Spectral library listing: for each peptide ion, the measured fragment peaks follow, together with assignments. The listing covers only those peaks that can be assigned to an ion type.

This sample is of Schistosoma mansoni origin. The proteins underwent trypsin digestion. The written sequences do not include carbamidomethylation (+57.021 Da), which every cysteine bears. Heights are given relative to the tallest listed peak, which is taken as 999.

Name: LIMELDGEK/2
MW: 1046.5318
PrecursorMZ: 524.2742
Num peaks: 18
84.045 47 imm. E-H2O
84.082 110 imm. K-NH3
86.097 999 imm. L/I
104.053 88 imm. M
129.102 159 y1-H2O
130.086 49 y1-NH3
147.113 87 y1
199.181 434 a2
227.175 71 b2
233.096 14 int. ME-CO
261.091 68 int. ME
333.176 163 y3
448.204 88 y4
561.287 134 y5
672.320 19 y6-H2O
690.330 88 y6
821.371 500 y7
934.457 36 y8
Probability correct: 99%

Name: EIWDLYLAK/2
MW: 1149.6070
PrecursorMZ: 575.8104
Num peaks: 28
84.045 144 imm. E-H2O
84.081 177 imm. K-NH3
86.097 865 imm. L/I
102.055 113 a1
129.102 275 y1-H2O
130.086 141 y1-NH3
136.076 365 imm. Y
147.113 251 y1
159.092 999 imm. W
200.140 57 y2-H2O
201.124 92 y2-NH3
215.139 981 a2
218.150 347 y2
225.123 50 b2-H2O
243.133 53 b2
331.233 262 y3
390.239 51 int. LYL
392.181 290 int. DLY
411.202 69 b3-H2O
415.197 235 int. IWD
494.296 213 y4
505.266 60 int. DLYL
526.230 68 b4-H2O
578.263 40 int. WDLY
607.381 139 y5
722.408 273 y6
891.459 116 y7-NH3
908.485 121 y7
Probability correct: 99%

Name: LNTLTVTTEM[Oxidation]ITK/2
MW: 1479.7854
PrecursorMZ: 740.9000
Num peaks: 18
102.053 162 imm. E
129.102 999 y1-H2O
130.086 433 y1-NH3
147.113 623 y1
200.139 160 a2
211.108 208 b2-NH3
228.134 677 b2
248.160 345 y2
311.171 488 b3-H2O
329.182 459 b3
444.283 120 y4-CH4SO
508.284 140 y4
738.365 132 y6
775.419 401 y7-CH4SO
839.412 375 y7
874.488 202 y8-CH4SO
975.537 540 y9-CH4SO
1039.533 157 y9
Probability correct: 99%

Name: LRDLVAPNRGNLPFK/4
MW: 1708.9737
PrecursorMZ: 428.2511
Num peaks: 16
129.103 340 y1-H2O
130.087 287 y1-NH3
147.113 402 y1
253.166 97 b2-NH3
294.182 162 y2
385.220 806 b3
391.234 329 y3
470.309 239 a4
498.304 999 b4
539.269 206 int. PNRGN
569.379 388 a5
597.373 648 b5
652.356 513 int. PNRGNL
668.412 100 b6
1042.578 408 y9
1113.622 120 y10
Probability correct: 99%

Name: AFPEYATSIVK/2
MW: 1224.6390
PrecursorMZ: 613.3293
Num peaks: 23
86.097 803 imm. L/I
102.055 115 imm. E
120.081 999 imm. F
129.102 341 y1-H2O
130.086 172 y1-NH3
136.076 639 imm. Y
147.113 266 y1
173.128 72 int. SI-CO
191.118 404 a2
199.107 410 int. PE-CO
201.123 261 int. SI
219.113 61 b2
227.102 386 int. PE
246.181 130 y2
390.165 97 int. PEY
446.297 53 y4
461.203 71 int. PEYA
547.345 80 y5
618.381 124 y6
649.280 60 int. PEYATS
781.444 315 y7
910.486 234 y8
1007.540 238 y9
Probability correct: 99%

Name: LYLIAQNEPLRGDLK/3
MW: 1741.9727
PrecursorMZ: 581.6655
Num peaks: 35
129.102 190 y1-H2O
130.086 107 y1-NH3
136.076 946 imm. Y
147.113 203 y1
157.134 52 int. IA-CO
185.129 43 int. IA
199.181 273 int. LI-CO
200.103 100 int. AQ
226.082 40 int. NE-H2O
227.176 122 int. LI
242.187 39 y2-H2O
244.093 24 int. NE
249.160 999 a2
260.197 377 y2
277.155 571 b2
298.212 33 int. LIA
313.188 24 int. IAQ
314.146 26 int. AQN
390.239 100 b3
539.294 73 int. PLRGD
576.809 29 y10-NH3(2+)
588.347 34 y5
780.471 38 y7-H2O
781.456 48 y7-NH3
798.484 539 y7
909.513 44 y8-H2O
927.524 161 y8
1024.540 77 b9-H2O
1041.569 481 y9
1152.607 39 y10-NH3
1169.632 98 y10
1223.634 53 y11-NH3
1240.667 501 y11
1353.750 85 y12
1466.833 77 y13
Probability correct: 99%